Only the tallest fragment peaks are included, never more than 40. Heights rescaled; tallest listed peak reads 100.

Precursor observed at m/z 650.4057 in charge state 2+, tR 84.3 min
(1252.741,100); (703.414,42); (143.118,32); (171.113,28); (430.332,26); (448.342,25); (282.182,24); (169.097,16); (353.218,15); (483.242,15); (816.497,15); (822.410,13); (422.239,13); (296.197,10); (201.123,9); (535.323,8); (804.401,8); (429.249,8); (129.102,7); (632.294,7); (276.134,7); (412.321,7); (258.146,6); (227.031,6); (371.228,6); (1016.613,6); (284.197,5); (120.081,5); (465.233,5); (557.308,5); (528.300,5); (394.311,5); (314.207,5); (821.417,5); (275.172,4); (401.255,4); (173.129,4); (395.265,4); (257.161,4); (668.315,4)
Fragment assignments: 275.172 -> y2 +QK, 422.239 -> y3 +F, 535.323 -> y4 +I, 703.414 -> y6 +PA, 816.497 -> y7 +L, 1016.613 -> y9 +SI, 171.113 -> b2 +AV, 284.197 -> b3 +L, 371.228 -> b4 +S, 129.102 -> y1-H2O, 257.161 -> y2-H2O, 258.146 -> y2-NH3, 353.218 -> b4-H2O, 143.118 -> a2, 282.182 -> internal-LPA, 296.197 -> internal-LSI-H2O, 314.207 -> internal-LSI, 395.265 -> internal-ILPA, 429.249 -> internal-PAIF, 557.308 -> internal-PAIFQ, 120.081 -> immonium F
Plausible peptides:
1. AVLSILPAIFQK	99%
Mods: none; Molecular formula: C63H106N14O15; Mass error: +0.5 ppm; Share of listed intensity explained: 48%; Protein match: Transmembrane protein 41B (TMEM41B, Q5BJD5); Protein's organism: Homo sapiens; Measured neutral mass: 1298.797 Da; Order not shown by the fragments: A1-V2, P7-A8, Q11-K12

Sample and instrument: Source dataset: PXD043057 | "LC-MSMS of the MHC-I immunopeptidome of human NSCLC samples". Organism: Homo sapiens. Recorded for this sample: material: lung tumor tissue; clinical group: non-small cell lung carcinoma; extract: MHC class I immunoprecipitation (W6/32), eluted peptides. These are peptides measured without any protease digest. Spectrometer: orbitrap.